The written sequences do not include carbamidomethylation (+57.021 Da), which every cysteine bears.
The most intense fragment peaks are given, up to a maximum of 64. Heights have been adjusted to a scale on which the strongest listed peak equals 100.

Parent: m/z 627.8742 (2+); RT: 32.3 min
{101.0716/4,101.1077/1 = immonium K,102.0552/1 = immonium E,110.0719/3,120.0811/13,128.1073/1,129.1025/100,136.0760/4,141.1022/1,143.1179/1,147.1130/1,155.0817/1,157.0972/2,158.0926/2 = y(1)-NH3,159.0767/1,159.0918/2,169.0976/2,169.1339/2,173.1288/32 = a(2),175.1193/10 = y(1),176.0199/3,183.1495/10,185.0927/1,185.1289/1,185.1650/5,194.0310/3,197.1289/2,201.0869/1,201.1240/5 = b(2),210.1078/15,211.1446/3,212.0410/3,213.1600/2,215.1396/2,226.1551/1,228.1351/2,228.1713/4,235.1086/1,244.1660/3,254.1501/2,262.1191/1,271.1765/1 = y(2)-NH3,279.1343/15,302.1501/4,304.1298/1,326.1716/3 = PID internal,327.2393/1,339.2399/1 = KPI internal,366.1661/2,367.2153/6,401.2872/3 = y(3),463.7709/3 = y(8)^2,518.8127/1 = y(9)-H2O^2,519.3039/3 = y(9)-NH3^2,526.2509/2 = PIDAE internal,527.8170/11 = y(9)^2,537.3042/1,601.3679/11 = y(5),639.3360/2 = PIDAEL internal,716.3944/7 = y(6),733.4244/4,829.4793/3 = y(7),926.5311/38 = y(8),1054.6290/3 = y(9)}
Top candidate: TVKPIDAELLR [very high]
Modified residues: none; Formula: C56H99N15O17; Precursor mass error: -0.4 ppm; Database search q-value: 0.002; Measured neutral mass: 1253.734 Da; Residues the ladder does not order: T1-V2, A7-E8

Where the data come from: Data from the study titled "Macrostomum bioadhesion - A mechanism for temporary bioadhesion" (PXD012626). Source species: Macrostomum lignano. The proteins had been digested by trypsin. The instrument was Q Exactive, and the fragmentation method was HCD.